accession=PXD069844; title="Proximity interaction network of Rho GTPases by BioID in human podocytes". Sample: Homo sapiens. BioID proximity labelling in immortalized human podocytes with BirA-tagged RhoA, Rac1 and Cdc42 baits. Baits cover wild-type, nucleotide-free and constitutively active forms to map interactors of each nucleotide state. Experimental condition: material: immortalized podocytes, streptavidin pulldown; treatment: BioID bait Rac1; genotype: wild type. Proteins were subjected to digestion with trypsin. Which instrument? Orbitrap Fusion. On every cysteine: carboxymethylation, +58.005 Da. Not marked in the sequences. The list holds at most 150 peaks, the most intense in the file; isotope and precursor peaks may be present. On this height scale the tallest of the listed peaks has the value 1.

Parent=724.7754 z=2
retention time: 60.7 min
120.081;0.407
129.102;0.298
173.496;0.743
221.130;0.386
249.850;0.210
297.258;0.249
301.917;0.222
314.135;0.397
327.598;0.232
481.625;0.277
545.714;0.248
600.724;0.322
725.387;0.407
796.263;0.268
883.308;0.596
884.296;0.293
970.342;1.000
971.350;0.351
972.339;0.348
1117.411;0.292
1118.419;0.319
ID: ETTFSSNCAGCGR, probability 90%
Theoretical neutral mass: 1447.5344 Da
Error: +1.3 ppm
Share of listed intensity explained: 50%
Cleavages seen: 4 of 12
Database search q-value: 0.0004
Protein: Actin-binding LIM protein 1 (ABLIM1, O14639)
Taxon: Homo sapiens
Residues the ladder does not order: E1-T3, N7-R13
Ion assignments:
| m/z | ion |
|---|---|
| 120.081 | immonium F |
| 314.135 | b3-18 |
| 600.724 | y11-18(2+) |
| 796.263 | y7 |
| 883.308 | y8 |
| 970.342 | y9 |
| 971.350 | y9 iso1 |
| 1117.411 | y10 |
| 1118.419 | y10 iso1 |